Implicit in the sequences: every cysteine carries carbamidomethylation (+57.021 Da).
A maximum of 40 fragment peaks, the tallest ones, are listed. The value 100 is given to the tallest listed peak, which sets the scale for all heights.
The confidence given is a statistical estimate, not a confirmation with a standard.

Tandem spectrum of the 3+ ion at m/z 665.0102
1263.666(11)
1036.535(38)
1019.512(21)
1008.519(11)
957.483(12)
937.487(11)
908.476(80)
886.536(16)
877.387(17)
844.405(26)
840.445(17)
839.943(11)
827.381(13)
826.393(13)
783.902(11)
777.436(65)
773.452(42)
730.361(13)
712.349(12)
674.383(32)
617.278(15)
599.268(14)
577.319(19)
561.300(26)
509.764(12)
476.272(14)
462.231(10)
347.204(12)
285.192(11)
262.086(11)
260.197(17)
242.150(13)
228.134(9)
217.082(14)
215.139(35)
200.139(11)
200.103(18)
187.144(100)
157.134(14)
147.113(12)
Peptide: TLSEEGINIQMISTSEIK
Probability: 0.99
Modifications: none; Formula: C84H145N21O32S; Calculated monoisotopic mass: 1992.0085 Da; Precursor error: +0.1 ppm; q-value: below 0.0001; Source protein: Aspartokinase (lysC, Q0KCA5); Residues: 373-390; Species: Cupriavidus necator; Precursor neutral mass: 1992.009 Da
Annotated peaks: y1+ at 147.113, y2+ at 260.197, y4+ at 476.272, y5+ at 577.319, y7+ at 777.436, y8+ at 908.476, y9+ at 1036.535, y11+ at 1263.666, b2+ at 215.139, b6+ at 617.278, b7+ at 730.361, b8+ at 844.405, b9+ at 957.483, y9-NH3+ at 1019.512, y9-H2O++ at 509.764, y17-H2O++ at 937.487, b6-H2O+ at 599.268, b7-H2O+ at 712.349, b8-H2O+ at 826.393, b8-NH3+ at 827.381, a2+ at 187.144, internal IN-CO at 200.139, internal SE at 217.082, internal IN at 228.134, internal IQ at 242.150

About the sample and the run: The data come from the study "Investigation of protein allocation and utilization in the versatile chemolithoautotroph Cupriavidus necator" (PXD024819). Organism(s): Cupriavidus necator H16. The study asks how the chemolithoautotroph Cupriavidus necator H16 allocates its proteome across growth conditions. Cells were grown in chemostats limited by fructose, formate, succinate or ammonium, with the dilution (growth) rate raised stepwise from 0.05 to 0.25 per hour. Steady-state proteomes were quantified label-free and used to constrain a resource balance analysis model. Recorded for this sample: strain: H16 (DSM 428); genome: GCA_000009285.2; material: whole cells; setting: chemostat steady state; medium: minimal medium, ammonium limitation (fructose carbon source); dilution rate: 0.20 per hour. The proteins underwent trypsin digestion. Instrument: Q Exactive HF, HCD.